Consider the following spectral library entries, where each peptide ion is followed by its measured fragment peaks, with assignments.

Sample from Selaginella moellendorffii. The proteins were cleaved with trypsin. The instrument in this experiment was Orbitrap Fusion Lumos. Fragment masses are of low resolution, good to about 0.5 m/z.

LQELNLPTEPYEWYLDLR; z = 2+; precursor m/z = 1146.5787
581.6 4 b5-NH3
598.5 3 b5
679.6 3 y5
694.6 4 b6-NH3
711.6 11 b6
865.7 5 y6
900.7 3
933.8 7
994.8 4 y7
1002.9 16
1003.8 6
1007.9 3
1021.8 3 b9-NH3
1023.7 3
1026.3 4 y16^2+
1038.8 7 b9
1040.7 6
1070.6 3
1088.8 3
1092.0 3
1101.2 3
1103.9 2
1106.8 2
1114.5 3
1118.0 3
1119.9 4
1123.4 3
1125.1 3
1126.7 3
1128.0 6
1128.9 8
1129.8 4
1131.7 3
1132.9 3
1184.0 3
1203.1 2
1212.2 14
1213.1 6
1224.5 3
1254.2 3
1254.9 29 y9
1255.9 9 y9 iso1
1270.0 9
1271.0 3
1362.2 2
1369.1 5
1383.9 7 y10
1385.0 8
1386.1 4
1428.0 3 b12
1484.0 3
1485.1 4
1503.2 2
1564.2 4
1582.1 100 y12
1583.1 36 y12 iso1
1584.3 2
1614.1 3 b13
1656.1 4
1695.1 8 y13
1696.3 3 y13 iso1
1809.2 5 y14
1866.3 4
1867.4 2
Assignment confidence: 0.99

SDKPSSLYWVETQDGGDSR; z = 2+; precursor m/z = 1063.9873
491.4 19 y5
808.1 10
835.7 26 y8
836.6 21
878.7 17 b8
879.7 10 b8 iso1
880.8 9
899.5 18
954.6 19
955.8 9
963.0 32 y17^2+
963.9 100
964.7 29 y9
965.8 20 y9 iso1
982.9 11
1000.7 16
1010.7 12
1015.3 10
1017.8 11
1025.4 27
1026.3 9
1028.8 8
1030.0 12
1030.8 10
1032.6 15
1033.5 9
1034.5 17
1039.5 12
1040.6 22
1043.8 23
1044.9 13
1046.5 27
1047.6 43
1048.5 11
1049.9 9
1051.5 14
1055.7 15
1113.8 13
1126.7 13
1164.0 12 b10
1164.9 16
1180.2 9
1234.6 14
1237.7 14
1244.5 9
1249.8 50 y11
1250.9 47 y11 iso1
1251.9 21
1254.0 10
1293.0 12 b11
1294.9 9
1395.9 9
1413.0 42 y12
1414.0 38 y12 iso1
1415.0 21
1526.2 9
1527.1 12
1638.0 21
1639.1 13
1797.3 15
1798.2 39
1799.3 17
1866.1 17 b17
1867.1 23 b17 iso1
Assignment confidence: 0.99